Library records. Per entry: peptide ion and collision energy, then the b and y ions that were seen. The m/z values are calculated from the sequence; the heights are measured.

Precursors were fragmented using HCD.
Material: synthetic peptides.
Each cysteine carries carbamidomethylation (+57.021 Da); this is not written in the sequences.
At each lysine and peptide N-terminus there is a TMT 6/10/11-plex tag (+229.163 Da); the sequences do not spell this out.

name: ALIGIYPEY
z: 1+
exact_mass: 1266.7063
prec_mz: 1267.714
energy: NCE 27
peaks:
  301.207: 40  # b1
  408.177: 70  # y3
  414.291: 130  # b2
  527.375: 260  # b3
  571.240: 50  # y4
  584.397: 240  # b4
  697.481: 700  # b5
  854.429: 10  # y7
  860.544: 1000  # b6
  1086.640: 80  # b8

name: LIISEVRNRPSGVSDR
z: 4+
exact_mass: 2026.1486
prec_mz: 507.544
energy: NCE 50
peaks:
  175.119: 950  # y1
  290.146: 50  # y2
  343.254: 1000  # b1
  377.178: 140  # y3
  414.894: 20  # y11^3+
  437.230: 20  # y8^2+
  456.338: 640  # b2
  476.246: 40  # y4
  494.252: 40  # y9^2+
  520.837: 10  # b7^2+
  533.268: 110  # y5
  569.422: 140  # b3
  620.300: 110  # y6
  656.454: 80  # b4
  717.353: 250  # y7
  785.497: 70  # b5
  884.565: 10  # b6

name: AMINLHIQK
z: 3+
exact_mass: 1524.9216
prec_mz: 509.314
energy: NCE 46
peaks:
  301.207: 380  # b1
  376.276: 290  # y1
  377.742: 20  # y4^2+
  432.248: 730  # b2
  504.334: 380  # y2
  545.332: 500  # b3
  617.418: 240  # y3
  659.375: 1000  # b4
  754.477: 40  # y4
  772.459: 180  # b5

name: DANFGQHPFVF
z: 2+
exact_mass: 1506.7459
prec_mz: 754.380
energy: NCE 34
peaks:
  166.086: 30  # y1
  265.155: 110  # y2
  345.197: 210  # b1
  412.223: 20  # y3
  416.234: 60  # b2
  500.246: 540  # b7^2+
  509.276: 120  # y4
  530.277: 200  # b3
  548.772: 190  # b8^2+
  622.307: 300  # b9^2+
  646.335: 30  # y5
  671.841: 80  # b10^2+
  677.346: 140  # b4
  734.367: 270  # b5
  862.426: 1000  # b6
  999.485: 250  # b7

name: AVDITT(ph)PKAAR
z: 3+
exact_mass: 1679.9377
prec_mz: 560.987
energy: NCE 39
peaks:
  175.119: 430  # y1
  246.156: 50  # y2
  301.207: 130  # b1
  317.193: 40  # y3
  337.729: 10  # y4^2+
  386.256: 1000  # y5^2+
  400.276: 80  # b2
  515.303: 590  # b3
  628.387: 110  # b4
  729.434: 30  # b5
  753.920: 10  # b10^2+

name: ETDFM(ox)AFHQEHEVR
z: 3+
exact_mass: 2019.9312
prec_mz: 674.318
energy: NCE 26
peaks:
  175.119: 320  # y1
  274.187: 950  # y2
  359.213: 60  # b1
  403.230: 80  # y3
  467.728: 630  # y7^2+
  540.289: 330  # y4
  541.262: 290  # y8^2+
  575.287: 530  # b3
  576.781: 110  # y9^2+
  612.781: 310  # b8^2+
  669.331: 640  # y5
  676.811: 320  # b9^2+
  722.356: 220  # b4
  723.833: 510  # y11^2+
  741.332: 320  # b10^2+
  797.390: 670  # y6
  809.862: 190  # b11^2+
  869.391: 110  # b5
  874.383: 1000  # b12^2+
  923.917: 300  # b13^2+
  934.449: 650  # y7
  940.428: 320  # b6
  1081.517: 110  # y8
  1087.497: 290  # b7
  1152.554: 90  # y9
  1224.556: 50  # b8

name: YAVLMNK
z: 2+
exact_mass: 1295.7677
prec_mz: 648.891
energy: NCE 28
peaks:
  376.276: 340  # y1
  393.234: 710  # b1
  464.271: 720  # b2
  490.319: 460  # y2
  563.339: 1000  # b3
  621.359: 660  # y3
  676.423: 640  # b4
  734.443: 840  # y4
  807.464: 260  # b5
  833.512: 530  # y5
  904.549: 590  # y6
  921.507: 160  # b6

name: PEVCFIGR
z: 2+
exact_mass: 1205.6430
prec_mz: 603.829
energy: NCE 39
peaks:
  175.119: 1000  # y1
  232.140: 250  # y2
  327.223: 10  # b1
  345.224: 130  # y3
  456.266: 640  # b2
  492.293: 170  # y4
  555.334: 580  # b3
  652.324: 200  # y5
  715.365: 860  # b4
  751.392: 490  # y6
  862.433: 720  # b5
  880.435: 150  # y7
  975.517: 180  # b6

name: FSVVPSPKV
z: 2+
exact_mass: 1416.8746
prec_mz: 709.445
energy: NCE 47
peaks:
  377.239: 470  # b1
  464.271: 1000  # b2
  475.344: 70  # y2
  563.339: 530  # b3
  572.397: 520  # y3
  659.429: 110  # y4
  662.407: 170  # b4
  756.482: 190  # y5
  846.492: 10  # b6
  855.550: 20  # y6

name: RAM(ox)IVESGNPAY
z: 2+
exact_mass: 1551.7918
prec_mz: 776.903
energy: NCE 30
peaks:
  182.081: 40  # y1
  253.118: 80  # y2
  350.171: 760  # y3
  386.271: 30  # b1
  457.308: 10  # b2
  464.214: 30  # y4
  473.273: 80  # b6^2+
  516.789: 30  # b7^2+
  545.300: 80  # b8^2+
  602.321: 1000  # b9^2+
  604.344: 10  # b3
  608.267: 10  # y6
  650.848: 260  # b10^2+
  686.366: 360  # b11^2+
  816.496: 20  # b5
  945.539: 30  # b6
  1089.592: 30  # b8
  1203.635: 190  # b9

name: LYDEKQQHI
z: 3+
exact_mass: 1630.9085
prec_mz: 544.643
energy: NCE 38
peaks:
  132.102: 40  # y1
  269.161: 510  # y2
  343.254: 160  # b1
  397.219: 10  # y3
  441.772: 20  # y5^2+
  506.318: 130  # b2
  554.326: 740  # b5^2+
  618.355: 850  # b6^2+
  621.345: 400  # b3
  645.338: 20  # y8^2+
  682.385: 1000  # b7^2+
  750.387: 70  # b4
  750.914: 50  # b8^2+